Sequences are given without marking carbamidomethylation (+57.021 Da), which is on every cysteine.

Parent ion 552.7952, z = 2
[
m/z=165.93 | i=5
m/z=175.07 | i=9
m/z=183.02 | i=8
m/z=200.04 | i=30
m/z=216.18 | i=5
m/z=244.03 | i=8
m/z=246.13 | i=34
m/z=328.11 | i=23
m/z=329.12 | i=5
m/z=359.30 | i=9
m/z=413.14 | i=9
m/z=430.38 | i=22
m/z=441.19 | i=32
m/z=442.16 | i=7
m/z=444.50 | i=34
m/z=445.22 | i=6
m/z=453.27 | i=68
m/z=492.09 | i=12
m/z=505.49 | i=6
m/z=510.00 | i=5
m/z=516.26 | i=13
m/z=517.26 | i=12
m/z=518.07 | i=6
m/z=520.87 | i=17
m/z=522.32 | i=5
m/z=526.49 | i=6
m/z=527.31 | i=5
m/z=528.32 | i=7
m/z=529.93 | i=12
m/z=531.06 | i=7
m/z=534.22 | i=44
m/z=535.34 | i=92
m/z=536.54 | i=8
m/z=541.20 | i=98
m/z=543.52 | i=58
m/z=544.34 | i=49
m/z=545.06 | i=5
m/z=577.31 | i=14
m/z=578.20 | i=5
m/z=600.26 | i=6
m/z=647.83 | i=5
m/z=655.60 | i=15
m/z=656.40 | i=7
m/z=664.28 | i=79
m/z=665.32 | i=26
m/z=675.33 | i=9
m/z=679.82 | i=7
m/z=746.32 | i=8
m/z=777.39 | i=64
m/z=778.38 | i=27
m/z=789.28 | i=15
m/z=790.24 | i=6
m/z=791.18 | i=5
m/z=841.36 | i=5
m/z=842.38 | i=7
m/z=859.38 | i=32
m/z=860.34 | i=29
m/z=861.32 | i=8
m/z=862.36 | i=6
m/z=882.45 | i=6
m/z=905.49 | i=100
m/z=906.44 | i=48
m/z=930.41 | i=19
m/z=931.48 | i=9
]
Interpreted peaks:
175.07,y1+ +R
246.13,y2+ +A
359.30,y3+ +L
430.38,y4+ +A
577.31,y5+ +M[Oxidation]
664.28,y6+ +S
777.39,y7+ +L
905.49,y8+ +Q
453.27,y8++
200.04,b2+ +AQ
328.11,b3+ +Q
441.19,b4+ +L
528.32,b5+ +S
675.33,b6+ +M[Oxidation]
746.32,b7+ +A
859.38,b8+ +L
930.41,b9+ +A
183.02,b2-NH3+
841.36,b8-H2O+
842.38,b8-NH3+
413.14,a4+ or y4-NH3+
543.52,p-H2O++
442.16,b4+ isotope
578.20,y5+ isotope
665.32,y6+ isotope
778.38,y7+ isotope
906.44,y8+ isotope
931.48,b9+ isotope
Ranking: {"AQQLSM[Oxidation]ALAR": "99%"}
Theoretical neutral mass: 1103.5757 Da
Intensity explained: 57%
Cleavages seen: 8 of 9
From protein: Uncharacterized protein (CHLRE_06g255100v5, A0A2K3DMB8)
Organism: Chlamydomonas reinhardtii
Order taken from the database: A1-Q2

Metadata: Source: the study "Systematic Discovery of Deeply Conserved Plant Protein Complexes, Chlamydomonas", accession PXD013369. The biological material was derived from Chlamydomonas reinhardtii. Co-fractionation mass spectrometry (CF-MS) of Chlamydomonas reinhardtii native protein extracts, used to find conserved plant protein complexes. Whole-organism extract of strain UTEX 90 was separated by size exclusion and by ion exchange chromatography. An attempted nuclear extract of the cell-wall-less strain UTEX 2337 was separated by size exclusion. Each fraction was analysed by LC-MS/MS. Conditions of this sample: run type: fraction series; strain: UTEX 2337 (cell wall-less); material: whole cells; extract: nuclear extract (CelLytic PN kit); method: size exclusion fractionation (BioSep-SEC-s4000), Orbitrap Fusion; fraction: 14. Peptides were generated by digestion with trypsin. The fragment scans are low resolution (about ±0.5 m/z).